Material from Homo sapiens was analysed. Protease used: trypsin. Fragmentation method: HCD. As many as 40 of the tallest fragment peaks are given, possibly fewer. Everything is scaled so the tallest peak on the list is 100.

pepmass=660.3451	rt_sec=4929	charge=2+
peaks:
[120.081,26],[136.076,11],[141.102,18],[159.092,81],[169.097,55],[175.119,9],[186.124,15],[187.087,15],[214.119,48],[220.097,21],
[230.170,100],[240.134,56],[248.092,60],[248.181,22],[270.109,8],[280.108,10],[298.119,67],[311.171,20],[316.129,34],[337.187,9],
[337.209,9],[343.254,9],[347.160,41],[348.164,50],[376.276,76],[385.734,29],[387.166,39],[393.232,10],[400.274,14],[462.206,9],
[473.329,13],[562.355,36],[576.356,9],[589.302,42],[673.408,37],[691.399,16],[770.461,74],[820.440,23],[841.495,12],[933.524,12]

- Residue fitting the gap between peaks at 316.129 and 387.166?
  Peak-to-peak difference 71.037; matches alanine (A), residue mass 71.037.

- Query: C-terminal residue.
  K, that is, lysine.

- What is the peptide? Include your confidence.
  [Acetyl]-SWALEEWK[TMT6plex]
Reliability: 99%

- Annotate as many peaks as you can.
    159.092 immonium W
  230.170 cleaved tag
  298.119 b2-H2O
  316.129 b2
  376.276 y1
  387.166 b3
  562.355 y2
  691.399 y3
  820.440 y4
  933.524 y5

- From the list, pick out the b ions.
  b2 and b3.

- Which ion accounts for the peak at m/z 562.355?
  The peak at m/z 562.355 is y2: the last 2 residues (WK), charge 1+.

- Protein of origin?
  Centromere protein F (CENPF, P49454), residues 2 to 9.